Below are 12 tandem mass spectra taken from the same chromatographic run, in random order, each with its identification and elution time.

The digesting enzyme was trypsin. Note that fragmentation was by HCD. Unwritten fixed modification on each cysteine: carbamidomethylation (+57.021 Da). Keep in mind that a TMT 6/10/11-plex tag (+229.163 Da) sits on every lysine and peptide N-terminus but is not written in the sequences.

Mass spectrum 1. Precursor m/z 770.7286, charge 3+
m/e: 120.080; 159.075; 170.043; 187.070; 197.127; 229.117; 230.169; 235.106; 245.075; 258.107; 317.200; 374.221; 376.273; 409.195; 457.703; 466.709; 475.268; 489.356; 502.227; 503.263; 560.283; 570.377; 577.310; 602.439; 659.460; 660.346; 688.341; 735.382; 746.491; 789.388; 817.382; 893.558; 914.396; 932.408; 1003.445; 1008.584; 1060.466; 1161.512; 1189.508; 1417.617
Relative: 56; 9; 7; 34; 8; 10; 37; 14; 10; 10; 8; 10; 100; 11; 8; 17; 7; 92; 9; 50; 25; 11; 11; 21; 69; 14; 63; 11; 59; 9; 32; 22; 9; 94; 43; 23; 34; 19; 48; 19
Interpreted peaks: 376.27 -> y1 +K, 489.36 -> y2 +L, 602.44 -> y3 +L, 659.46 -> y4 +G, 746.49 -> y5 +S, 893.56 -> y6 +F, 1008.58 -> y7 +D, 317.20 -> b1 +S, 374.22 -> b2 +G, 503.26 -> b3 +E, 560.28 -> b4 +G, 688.34 -> b5 +Q, 817.38 -> b6 +E, 932.41 -> b7 +D, 1003.45 -> b8 +A, 1060.47 -> b9 +G, 1189.51 -> b10 +E, 1417.62 -> b12 +LD, 914.40 -> b7-H2O, 475.27 -> a3, 660.35 -> a5, 789.39 -> a6, 1161.51 -> a10, 159.08 -> int GE-CO, 187.07 -> int GE, 229.12 -> int LD, 235.11 -> int FS, 245.08 -> int ED, 258.11 -> int QE, 120.08 -> F immonium, 230.17 -> tag ion
Top hit: SGEGQEDAGELDFSGLLK [very high]
RT (min): 24.1

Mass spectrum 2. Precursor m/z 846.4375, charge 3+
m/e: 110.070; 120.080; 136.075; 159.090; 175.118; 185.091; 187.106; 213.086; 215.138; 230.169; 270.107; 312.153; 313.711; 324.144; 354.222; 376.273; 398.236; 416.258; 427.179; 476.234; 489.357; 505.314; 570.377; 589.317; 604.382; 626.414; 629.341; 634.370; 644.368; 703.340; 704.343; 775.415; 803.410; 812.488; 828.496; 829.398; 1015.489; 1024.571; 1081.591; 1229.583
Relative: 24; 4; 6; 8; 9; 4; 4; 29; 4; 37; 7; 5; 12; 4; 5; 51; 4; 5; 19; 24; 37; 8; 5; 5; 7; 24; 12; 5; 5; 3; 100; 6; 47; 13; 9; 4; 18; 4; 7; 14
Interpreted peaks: 376.27 -> y1 +K, 489.36 -> y2 +L, 626.41 -> y3 +H, 313.71 -> y3²⁺, 812.49 -> y4 +W, 1024.57 -> y6 +PD, 1081.59 -> y7 +G, 476.23 -> b2 +MD, 589.32 -> b3 +I, 704.34 -> b4 +D, 803.41 -> b5 +V, 1015.49 -> b7 +PD, 1229.58 -> b9 +VD, 398.24 -> y4-NH3²⁺, 775.42 -> a5, 185.09 -> int PD-CO, 213.09 -> int PD, 270.11 -> int GPD, 312.15 -> int DVP, 324.14 -> int WH, 427.18 -> int DVPD, 110.07 -> H immonium, 159.09 -> W immonium, 230.17 -> tag ion
Top hit: MDIDVPDVDVQGPDWHLK [very high]
RT (min): 23.9

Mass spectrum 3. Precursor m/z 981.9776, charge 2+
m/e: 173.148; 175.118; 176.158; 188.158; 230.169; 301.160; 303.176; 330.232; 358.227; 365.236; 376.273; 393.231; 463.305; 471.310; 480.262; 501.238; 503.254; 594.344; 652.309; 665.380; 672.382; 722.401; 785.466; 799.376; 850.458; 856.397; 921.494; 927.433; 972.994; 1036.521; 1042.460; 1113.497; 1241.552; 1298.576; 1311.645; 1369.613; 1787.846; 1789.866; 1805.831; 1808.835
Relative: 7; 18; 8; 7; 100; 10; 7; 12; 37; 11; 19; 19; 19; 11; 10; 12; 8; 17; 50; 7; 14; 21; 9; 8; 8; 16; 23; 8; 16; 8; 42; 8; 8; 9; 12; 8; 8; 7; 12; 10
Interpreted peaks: 376.27 -> y1 +K, 463.31 -> y2 +S, 594.34 -> y3 +M, 665.38 -> y4 +A, 722.40 -> y5 +G, 850.46 -> y6 +Q, 921.49 -> y7 +A, 1036.52 -> y8 +D, 1311.65 -> y11 +FGA, 393.23 -> b1 +Y, 480.26 -> b2 +S, 652.31 -> b4 +GD, 799.38 -> b5 +F, 856.40 -> b6 +G, 927.43 -> b7 +A, 1042.46 -> b8 +D, 1113.50 -> b9 +A, 1241.55 -> b10 +Q, 1298.58 -> b11 +G, 1369.61 -> b12 +A, 365.24 -> a1, 230.17 -> tag ion
Top hit: YSGDFGADAQGAMSK [very high]
RT (min): 17.5

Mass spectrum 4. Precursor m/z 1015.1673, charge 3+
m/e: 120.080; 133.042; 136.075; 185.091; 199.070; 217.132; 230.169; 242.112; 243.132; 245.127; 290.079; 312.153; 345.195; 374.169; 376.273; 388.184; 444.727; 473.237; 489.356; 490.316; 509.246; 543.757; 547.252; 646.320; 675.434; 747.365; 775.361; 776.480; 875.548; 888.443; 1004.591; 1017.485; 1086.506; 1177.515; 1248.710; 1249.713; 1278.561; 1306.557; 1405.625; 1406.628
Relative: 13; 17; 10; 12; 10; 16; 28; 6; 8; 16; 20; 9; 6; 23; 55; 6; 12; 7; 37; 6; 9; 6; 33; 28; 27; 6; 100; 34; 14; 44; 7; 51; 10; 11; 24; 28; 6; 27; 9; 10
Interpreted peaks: 376.27 -> y1 +K, 489.36 -> y2 +L, 675.43 -> y3 +W, 776.48 -> y4 +T, 875.55 -> y5 +V, 1004.59 -> y6 +E, 1248.71 -> y8 +PF, 345.20 -> b1 +D, 547.25 -> b3 +SD, 646.32 -> b4 +V, 775.36 -> b5 +E, 888.44 -> b6 +L, 1017.49 -> b7 +E, 1177.52 -> b8 +C, 1306.56 -> b9 +E, 1405.63 -> b10 +V, 747.37 -> a5, 1278.56 -> a9, 217.13 -> int PF-CO, 243.13 -> int EL, 245.13 -> int PF, 290.08 -> int EC, 374.17 -> int PFE, 473.24 -> int PFEV, 120.08 -> F immonium, 133.04 -> C(cam) immonium, 230.17 -> tag ion, 1249.71 -> y8 isotope, 1406.63 -> b10 isotope
Top hit: DSDVELECEVMGTTPFEVTWLK [very high]
RT (min): 31.9

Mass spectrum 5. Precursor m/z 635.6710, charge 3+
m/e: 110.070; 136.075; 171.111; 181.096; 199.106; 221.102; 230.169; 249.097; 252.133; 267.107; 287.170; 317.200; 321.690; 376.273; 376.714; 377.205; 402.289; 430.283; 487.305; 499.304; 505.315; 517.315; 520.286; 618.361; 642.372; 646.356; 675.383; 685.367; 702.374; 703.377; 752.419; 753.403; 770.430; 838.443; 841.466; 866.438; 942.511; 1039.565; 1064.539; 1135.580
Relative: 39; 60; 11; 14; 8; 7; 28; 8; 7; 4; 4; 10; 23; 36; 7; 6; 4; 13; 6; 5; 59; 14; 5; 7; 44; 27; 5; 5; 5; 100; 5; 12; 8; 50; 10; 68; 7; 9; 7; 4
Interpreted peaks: 376.27 -> y1 +K, 505.32 -> y2 +E, 642.37 -> y3 +H, 321.69 -> y3²⁺, 770.43 -> y4 +Q, 841.47 -> y5 +A, 942.51 -> y6 +T, 1039.57 -> y7 +P, 520.29 -> y7²⁺, 317.20 -> b1 +S, 430.28 -> b2 +L, 517.32 -> b3 +S, 646.36 -> b4 +E, 703.38 -> b5 +G, 866.44 -> b6 +Y, 1064.54 -> b8 +PT, 1135.58 -> b9 +A, 487.31 -> y2-H2O, 752.42 -> y4-H2O, 753.40 -> y4-NH3, 376.71 -> y4-H2O²⁺, 377.21 -> y4-NH3²⁺, 499.30 -> b3-H2O, 685.37 -> b5-H2O, 402.29 -> a2, 618.36 -> a4, 675.38 -> a5, 838.44 -> a6, 171.11 -> int PT-CO, 181.10 -> int PT-H2O, 199.11 -> int PT, 249.10 -> int HE-H2O, 267.11 -> int HE, 110.07 -> H immonium, 136.08 -> Y immonium, 230.17 -> tag ion
Top hit: SLSEGYPTAQHEK [very high]
RT (min): 11.8

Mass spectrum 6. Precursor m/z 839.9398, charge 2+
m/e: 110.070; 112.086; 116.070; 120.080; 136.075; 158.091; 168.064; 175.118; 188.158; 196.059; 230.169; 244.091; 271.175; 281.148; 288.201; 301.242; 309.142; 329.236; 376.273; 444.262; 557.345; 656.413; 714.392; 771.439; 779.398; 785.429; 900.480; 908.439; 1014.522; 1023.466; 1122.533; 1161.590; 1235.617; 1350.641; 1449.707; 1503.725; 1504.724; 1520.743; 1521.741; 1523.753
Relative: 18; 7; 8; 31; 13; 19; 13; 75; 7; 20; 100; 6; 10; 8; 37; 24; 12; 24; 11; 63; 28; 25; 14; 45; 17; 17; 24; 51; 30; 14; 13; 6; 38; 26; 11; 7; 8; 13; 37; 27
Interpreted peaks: 175.12 -> y1 +R, 288.20 -> y2 +L, 779.40 -> y6, 908.44 -> y7 +E, 1023.47 -> y8 +D, 1122.53 -> y9 +V, 1235.62 -> y10 +L, 1350.64 -> y11 +D, 329.24 -> b1 +V, 444.26 -> b2 +D, 557.35 -> b3 +L, 656.41 -> b4 +V, 771.44 -> b5 +D, 900.48 -> b6 +E, 1014.52 -> b7 +N, 1161.59 -> b8 +F, 158.09 -> y1-NH3, 271.18 -> y2-NH3, 301.24 -> a1, 244.09 -> int EN, 112.09 -> R-NH3 immonium, 120.08 -> F immonium, 230.17 -> tag ion
Top hit: VDLVDENFTELR [very high]
RT (min): 22.6

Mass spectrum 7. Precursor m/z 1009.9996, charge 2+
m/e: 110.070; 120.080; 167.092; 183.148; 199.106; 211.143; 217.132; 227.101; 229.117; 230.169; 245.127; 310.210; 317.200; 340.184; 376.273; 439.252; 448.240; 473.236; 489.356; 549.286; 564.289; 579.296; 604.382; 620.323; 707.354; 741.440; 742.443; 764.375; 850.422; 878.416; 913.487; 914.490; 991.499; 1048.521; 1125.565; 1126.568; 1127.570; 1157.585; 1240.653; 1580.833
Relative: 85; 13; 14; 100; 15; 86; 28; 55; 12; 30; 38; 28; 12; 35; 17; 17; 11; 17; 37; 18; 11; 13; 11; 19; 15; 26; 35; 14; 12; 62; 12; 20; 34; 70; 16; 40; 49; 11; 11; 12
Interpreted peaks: 317.20 -> b1 +S, 448.24 -> b2 +M, 549.29 -> b3 +T, 620.32 -> b4 +A, 707.35 -> b5 +S, 764.38 -> b6 +G, 878.42 -> b7 +N, 991.50 -> b8 +L, 1048.52 -> b9 +G, 850.42 -> a7, 473.24 -> int PFLD, 110.07 -> H immonium, 120.08 -> F immonium, 230.17 -> tag ion
Top hit: SMTASGNLGHTPFLDEL [very high]
RT (min): 24.1

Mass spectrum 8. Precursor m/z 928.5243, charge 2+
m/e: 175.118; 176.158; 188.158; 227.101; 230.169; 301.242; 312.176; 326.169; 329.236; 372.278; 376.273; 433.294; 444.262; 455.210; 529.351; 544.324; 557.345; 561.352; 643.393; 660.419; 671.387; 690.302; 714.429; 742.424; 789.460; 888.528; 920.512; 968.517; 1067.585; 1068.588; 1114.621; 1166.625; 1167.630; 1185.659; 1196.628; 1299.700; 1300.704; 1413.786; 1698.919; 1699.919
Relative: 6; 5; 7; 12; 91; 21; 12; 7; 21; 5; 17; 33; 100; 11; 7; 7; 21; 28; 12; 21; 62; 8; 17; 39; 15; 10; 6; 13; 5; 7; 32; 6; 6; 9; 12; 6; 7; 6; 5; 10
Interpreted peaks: 376.27 -> y1 +K, 433.29 -> y2 +G, 561.35 -> y3 +Q, 660.42 -> y4 +V, 789.46 -> y5 +E, 888.53 -> y6 +V, 1114.62 -> y8 +PE, 1185.66 -> y9 +A, 1299.70 -> y10 +N, 329.24 -> b1 +V, 444.26 -> b2 +D, 557.35 -> b3 +I, 671.39 -> b4 +N, 742.42 -> b5 +A, 968.52 -> b7 +PE, 1067.59 -> b8 +V, 1196.63 -> b9 +E, 544.32 -> y3-NH3, 643.39 -> y4-NH3, 301.24 -> a1, 529.35 -> a3, 714.43 -> a5, 227.10 -> int PE, 326.17 -> int PEV, 455.21 -> int PEVE, 230.17 -> tag ion, 1068.59 -> b8 isotope, 1300.70 -> y10 isotope
Top hit: VDINAPEVEVQGK [very high]
RT (min): 18.4

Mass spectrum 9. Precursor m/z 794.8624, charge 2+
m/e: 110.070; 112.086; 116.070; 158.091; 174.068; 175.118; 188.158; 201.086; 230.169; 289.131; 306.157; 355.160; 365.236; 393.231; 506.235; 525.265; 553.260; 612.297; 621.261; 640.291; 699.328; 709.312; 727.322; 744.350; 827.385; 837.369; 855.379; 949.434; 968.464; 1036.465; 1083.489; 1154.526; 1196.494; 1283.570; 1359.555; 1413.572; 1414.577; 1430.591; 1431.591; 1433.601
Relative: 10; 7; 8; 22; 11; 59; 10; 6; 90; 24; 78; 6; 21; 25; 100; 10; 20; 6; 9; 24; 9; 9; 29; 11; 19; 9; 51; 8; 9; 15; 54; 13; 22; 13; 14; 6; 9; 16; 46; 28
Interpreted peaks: 175.12 -> y1 +R, 306.16 -> y2 +M, 506.24 -> y4 +AE, 621.26 -> y5 +D, 949.43 -> y8 +SQI, 1036.47 -> y9 +S, 1196.49 -> y10 +C, 393.23 -> b1 +Y, 553.26 -> b2 +C, 640.29 -> b3 +S, 727.32 -> b4 +S, 855.38 -> b5 +Q, 968.46 -> b6 +I, 1083.49 -> b7 +D, 1154.53 -> b8 +A, 1283.57 -> b9 +E, 158.09 -> y1-NH3, 289.13 -> y2-NH3, 709.31 -> b4-H2O, 837.37 -> b5-H2O, 365.24 -> a1, 525.27 -> a2, 612.30 -> a3, 699.33 -> a4, 827.39 -> a5, 201.09 -> int AE, 112.09 -> R-NH3 immonium, 230.17 -> tag ion
Top hit: YCSSQIDAEMR [very high]
RT (min): 14.1

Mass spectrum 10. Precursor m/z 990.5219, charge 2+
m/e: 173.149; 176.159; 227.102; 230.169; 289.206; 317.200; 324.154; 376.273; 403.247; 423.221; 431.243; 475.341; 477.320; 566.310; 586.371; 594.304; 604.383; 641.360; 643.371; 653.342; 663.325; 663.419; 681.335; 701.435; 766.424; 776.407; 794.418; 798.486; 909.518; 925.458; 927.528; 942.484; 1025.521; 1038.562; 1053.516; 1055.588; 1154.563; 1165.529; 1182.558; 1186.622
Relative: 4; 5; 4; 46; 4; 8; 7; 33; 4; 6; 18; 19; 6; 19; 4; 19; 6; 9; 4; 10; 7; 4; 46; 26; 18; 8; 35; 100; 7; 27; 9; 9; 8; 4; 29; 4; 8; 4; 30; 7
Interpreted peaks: 376.27 -> y1 +K, 475.34 -> y2 +V, 604.38 -> y3 +E, 701.44 -> y4 +P, 798.49 -> y5 +P, 927.53 -> y6 +E, 1055.59 -> y7 +Q, 1186.62 -> y8 +M, 317.20 -> b1 +S, 431.24 -> b2 +N, 594.30 -> b3 +Y, 681.34 -> b4 +S, 794.42 -> b5 +I, 925.46 -> b6 +M, 1053.52 -> b7 +Q, 1182.56 -> b8 +E, 586.37 -> y3-H2O, 909.52 -> y6-H2O, 1038.56 -> y7-NH3, 663.33 -> b4-H2O, 776.41 -> b5-H2O, 1165.53 -> b8-NH3, 289.21 -> a1, 403.25 -> a2, 566.31 -> a3, 653.34 -> a4, 766.42 -> a5, 1025.52 -> a7, 1154.56 -> a8, 227.10 -> int EP, 324.15 -> int EPP, 423.22 -> int PPEV, 230.17 -> tag ion
Top hit: SNYSIMQEPPEVK [very high]
RT (min): 17.7

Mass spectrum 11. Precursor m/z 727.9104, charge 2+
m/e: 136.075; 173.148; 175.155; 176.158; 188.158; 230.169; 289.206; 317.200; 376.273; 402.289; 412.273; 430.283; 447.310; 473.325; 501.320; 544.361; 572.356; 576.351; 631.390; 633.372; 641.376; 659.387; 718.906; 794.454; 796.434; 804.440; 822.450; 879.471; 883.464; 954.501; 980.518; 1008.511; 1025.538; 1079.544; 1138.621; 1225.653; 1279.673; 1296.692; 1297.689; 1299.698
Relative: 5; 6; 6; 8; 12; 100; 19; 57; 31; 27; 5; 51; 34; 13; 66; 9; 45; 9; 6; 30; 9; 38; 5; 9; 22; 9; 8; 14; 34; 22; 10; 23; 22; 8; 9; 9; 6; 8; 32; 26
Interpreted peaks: 376.27 -> y1 +K, 447.31 -> y2 +A, 576.35 -> y3 +E, 633.37 -> y4 +G, 796.43 -> y5 +Y, 883.46 -> y6 +S, 954.50 -> y7 +A, 1025.54 -> y8 +A, 1138.62 -> y9 +L, 317.20 -> b1 +S, 430.28 -> b2 +L, 501.32 -> b3 +A, 572.36 -> b4 +A, 659.39 -> b5 +S, 822.45 -> b6 +Y, 879.47 -> b7 +G, 1008.51 -> b8 +E, 1079.54 -> b9 +A, 412.27 -> b2-H2O, 641.38 -> b5-H2O, 804.44 -> b6-H2O, 289.21 -> a1, 402.29 -> a2, 473.33 -> a3, 544.36 -> a4, 631.39 -> a5, 794.45 -> a6, 980.52 -> a8, 718.91 -> prec-H2O²⁺, 136.08 -> Y immonium, 230.17 -> tag ion
Top hit: SLAASYGEAK [very high]
RT (min): 14.0

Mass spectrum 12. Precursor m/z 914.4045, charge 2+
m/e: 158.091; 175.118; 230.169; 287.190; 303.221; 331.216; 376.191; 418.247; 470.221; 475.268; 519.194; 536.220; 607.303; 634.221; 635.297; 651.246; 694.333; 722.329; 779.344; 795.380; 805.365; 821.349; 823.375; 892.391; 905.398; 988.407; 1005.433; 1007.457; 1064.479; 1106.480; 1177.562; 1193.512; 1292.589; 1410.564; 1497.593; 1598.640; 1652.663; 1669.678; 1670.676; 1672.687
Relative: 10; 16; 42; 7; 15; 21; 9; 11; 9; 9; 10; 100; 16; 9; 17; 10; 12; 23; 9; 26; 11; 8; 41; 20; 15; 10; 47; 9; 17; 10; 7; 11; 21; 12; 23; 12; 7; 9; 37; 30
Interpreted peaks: 175.12 -> y1 +R, 376.19 -> y4 +GSG, 536.22 -> y5 +C, 651.25 -> y6 +D, 821.35 -> y8 +GI, 1005.43 -> y10 +PS, 1106.48 -> y11 +T, 1193.51 -> y12 +S, 1410.56 -> y14 +GC, 1497.59 -> y15 +S, 331.22 -> b1 +T, 418.25 -> b2 +S, 475.27 -> b3 +G, 635.30 -> b4 +C, 722.33 -> b5 +S, 823.38 -> b6 +T, 1007.46 -> b8 +PS, 1064.48 -> b9 +G, 1177.56 -> b10 +I, 1292.59 -> b11 +D, 158.09 -> y1-NH3, 519.19 -> y5-NH3, 634.22 -> y6-NH3, 988.41 -> y10-NH3, 805.37 -> b6-H2O, 303.22 -> a1, 607.30 -> a4, 694.33 -> a5, 795.38 -> a6, 905.40 -> prec-H2O²⁺, 470.22 -> int PSGID, 230.17 -> tag ion
Top hit: TSGCSTPSGIDCGSGR [very high]
RT (min): 9.9